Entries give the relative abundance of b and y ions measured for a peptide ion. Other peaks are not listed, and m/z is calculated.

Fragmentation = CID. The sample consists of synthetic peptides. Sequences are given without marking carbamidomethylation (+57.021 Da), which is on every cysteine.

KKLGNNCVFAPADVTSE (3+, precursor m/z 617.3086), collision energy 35
mz 235.092 rel_int 13.0 label y2
mz 336.140 rel_int 4.0 label y3
mz 457.747 rel_int 5.0 label b8^2
mz 531.282 rel_int 8.0 label b9^2
mz 566.800 rel_int 14.0 label b10^2
mz 650.845 rel_int 1.0 label b12^2
mz 708.359 rel_int 7.0 label b13^2
mz 718.325 rel_int 5.0 label y7
mz 757.893 rel_int 37.0 label b14^2
mz 789.362 rel_int 3.0 label y8
mz 808.417 rel_int 100.0 label b15^2
mz 851.933 rel_int 61.0 label b16^2
mz 936.431 rel_int 1.0 label y9

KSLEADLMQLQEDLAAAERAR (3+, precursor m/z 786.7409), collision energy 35
mz 372.709 rel_int 1.0 label y7^2
mz 402.257 rel_int 1.0 label y3
mz 429.251 rel_int 9.0 label y8^2
mz 458.261 rel_int 2.0 label b4
mz 486.765 rel_int 3.0 label y9^2
mz 529.298 rel_int 3.0 label b5
mz 531.300 rel_int 1.0 label y4
mz 551.286 rel_int 1.0 label y10^2
mz 602.337 rel_int 2.0 label y5
mz 615.315 rel_int 3.0 label y11^2
mz 629.329 rel_int 8.0 label b11^2
mz 644.325 rel_int 6.0 label b6
mz 671.857 rel_int 5.0 label y12^2
mz 673.374 rel_int 5.0 label y6
mz 693.850 rel_int 3.0 label b12^2
mz 735.887 rel_int 6.0 label y13^2
mz 744.411 rel_int 6.0 label y7
mz 751.364 rel_int 4.0 label b13^2
mz 757.409 rel_int 6.0 label b7
mz 801.407 rel_int 17.0 label y14^2
mz 807.906 rel_int 2.0 label b14^2
mz 843.424 rel_int 2.0 label b15^2
mz 857.495 rel_int 27.0 label y8
mz 878.943 rel_int 2.0 label b16^2
mz 888.450 rel_int 5.0 label b8
mz 914.461 rel_int 2.0 label b17^2
mz 915.462 rel_int 26.0 label y16^2
mz 950.981 rel_int 48.0 label y17^2
mz 972.522 rel_int 2.0 label y9
mz 978.983 rel_int 2.0 label b18^2
mz 1015.502 rel_int 32.0 label y18^2
mz 1016.508 rel_int 5.0 label b9
mz 1057.033 rel_int 2.0 label b19^2
mz 1072.044 rel_int 47.0 label y19^2
mz 1092.552 rel_int 4.0 label b20^2
mz 1101.565 rel_int 2.0 label y10
mz 1115.560 rel_int 100.0 label y20^2
mz 1129.592 rel_int 2.0 label b10
mz 1501.720 rel_int 2.0 label b13

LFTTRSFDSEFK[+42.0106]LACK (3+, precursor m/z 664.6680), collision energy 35
mz 261.160 rel_int 8.0 label b2
mz 307.143 rel_int 16.0 label y2
mz 331.189 rel_int 2.0 label y5^2
mz 362.207 rel_int 1.0 label b3
mz 378.181 rel_int 19.0 label y3
mz 404.723 rel_int 13.0 label y6^2
mz 427.232 rel_int 1.0 label b7^2
mz 469.244 rel_int 1.0 label y7^2
mz 484.745 rel_int 2.0 label b8^2
mz 491.265 rel_int 24.0 label y4
mz 512.760 rel_int 6.0 label y8^2
mz 528.261 rel_int 2.0 label b9^2
mz 570.274 rel_int 4.0 label y9^2
mz 592.783 rel_int 16.0 label b10^2
mz 619.356 rel_int 6.0 label b5
mz 643.808 rel_int 8.0 label y10^2
mz 687.324 rel_int 1.0 label y11^2
mz 751.370 rel_int 12.0 label b12^2
mz 765.375 rel_int 2.0 label y12^2
mz 807.912 rel_int 10.0 label b13^2
mz 808.439 rel_int 37.0 label y6
mz 815.898 rel_int 7.0 label y13^2
mz 843.430 rel_int 25.0 label b14^2
mz 853.457 rel_int 2.0 label b7
mz 866.422 rel_int 100.0 label y14^2
mz 923.446 rel_int 26.0 label b15^2
mz 937.481 rel_int 3.0 label y7
mz 939.956 rel_int 9.0 label y15^2
mz 968.484 rel_int 4.0 label b8
mz 1024.513 rel_int 4.0 label y8
mz 1055.516 rel_int 1.0 label b9
mz 1139.540 rel_int 2.0 label y9
mz 1184.558 rel_int 4.0 label b10
mz 1331.627 rel_int 1.0 label b11